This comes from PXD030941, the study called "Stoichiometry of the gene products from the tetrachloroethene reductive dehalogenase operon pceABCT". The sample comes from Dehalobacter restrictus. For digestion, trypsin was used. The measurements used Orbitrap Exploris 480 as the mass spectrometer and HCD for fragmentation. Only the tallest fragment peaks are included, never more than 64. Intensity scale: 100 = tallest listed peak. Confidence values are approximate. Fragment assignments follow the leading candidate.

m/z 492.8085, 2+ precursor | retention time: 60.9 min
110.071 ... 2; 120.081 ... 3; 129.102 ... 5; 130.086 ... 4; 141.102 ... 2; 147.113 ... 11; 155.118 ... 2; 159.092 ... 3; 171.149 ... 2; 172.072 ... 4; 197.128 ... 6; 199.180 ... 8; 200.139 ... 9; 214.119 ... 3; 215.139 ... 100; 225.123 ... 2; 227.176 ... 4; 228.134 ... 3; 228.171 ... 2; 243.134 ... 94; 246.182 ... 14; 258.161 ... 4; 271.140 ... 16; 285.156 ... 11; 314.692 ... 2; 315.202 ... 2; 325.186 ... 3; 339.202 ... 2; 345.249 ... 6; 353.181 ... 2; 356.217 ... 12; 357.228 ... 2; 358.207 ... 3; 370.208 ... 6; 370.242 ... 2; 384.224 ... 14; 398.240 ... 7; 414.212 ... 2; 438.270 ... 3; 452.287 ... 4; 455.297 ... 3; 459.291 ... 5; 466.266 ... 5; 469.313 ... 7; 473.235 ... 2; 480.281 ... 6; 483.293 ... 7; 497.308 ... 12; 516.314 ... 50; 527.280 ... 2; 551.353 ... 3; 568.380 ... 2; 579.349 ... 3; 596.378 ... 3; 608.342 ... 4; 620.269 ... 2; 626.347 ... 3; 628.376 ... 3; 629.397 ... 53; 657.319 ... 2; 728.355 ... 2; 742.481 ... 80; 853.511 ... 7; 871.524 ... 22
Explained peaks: y_1-H2O = 129.102 | y_1-NH3 = 130.086 | y_1 = 147.113 | int GN = 172.072 | int LL-CO = 199.180 | int NV = 214.119 | a_2 = 215.139 | b_2-H2O = 225.123 | int LL = 227.176 | y_2-H2O = 228.171 | b_2 = 243.134 | y_2 = 246.182 | int GNV = 271.140 | int LGN = 285.156 | y_6++ = 315.202 | y_3 = 345.249 | b_3 = 356.217 | int GNVV = 370.208 | int LGNV = 384.224 | int LLGN = 398.240 | y_4 = 459.291 | y_5 = 516.314 | y_6 = 629.397 | y_7 = 742.481 | y_8-H2O = 853.511 | y_8 = 871.524
Call: LELLGNVVK (99%)
Mods: none; Elemental formula: C45H81N11O13; Mass error: +0.9 ppm; Matched intensity: 80%; Bond coverage: 8 of 8; From protein: Chemotaxis protein CheA (GQ588_11660, A0A857DPU8); Protein positions: 200-208; Observed mass: 983.602 Da